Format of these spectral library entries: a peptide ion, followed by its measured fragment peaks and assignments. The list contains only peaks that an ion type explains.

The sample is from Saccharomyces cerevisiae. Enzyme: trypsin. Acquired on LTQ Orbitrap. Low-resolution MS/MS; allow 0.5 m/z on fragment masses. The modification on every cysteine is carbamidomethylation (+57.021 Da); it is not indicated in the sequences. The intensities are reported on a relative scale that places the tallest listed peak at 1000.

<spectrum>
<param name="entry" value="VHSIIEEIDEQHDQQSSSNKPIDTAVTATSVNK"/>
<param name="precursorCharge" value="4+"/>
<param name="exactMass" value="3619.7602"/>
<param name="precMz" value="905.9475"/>
<mz_array>720.47 819.52 935.14 968.21 991.56 1001.87 1059.29 1062.38 1100.04 1106.62 1129.27 1316.76 1317.83</mz_array>
<intensity_array>112 129 154 170 85 109 158 132 296 51 1000 110 59</intensity_array>
<ion>"y7" "y8" "b25³⁺" "b26³⁺" "y10" "b27³⁺" "b29³⁺" "y29³⁺" "y30³⁺" "y11" "y31³⁺" "y13" "y13 M+1"</ion>
</spectrum>
Probability: 99%

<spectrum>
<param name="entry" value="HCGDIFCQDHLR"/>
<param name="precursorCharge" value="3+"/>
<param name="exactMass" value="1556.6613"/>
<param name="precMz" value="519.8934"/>
<mz_array>298.20 414.96 425.22 470.17 471.17 474.42 488.64 540.46 545.10 583.40 630.91 636.08 668.38 669.52 692.44 711.12 730.29 828.48</mz_array>
<intensity_array>188 309 299 434 162 142 367 359 541 540 672 170 418 144 159 1000 466 421</intensity_array>
<ion>"b2" "y6²⁺" "y3" "b4" "b4 M+1" "y11³⁺" "y7²⁺" "y4" "y8²⁺" "b5" "y10²⁺" "b10²⁺" "y5" "y5 M+1" "b11²⁺" "y11²⁺" "b6" "y6"</ion>
</spectrum>
Probability: 99%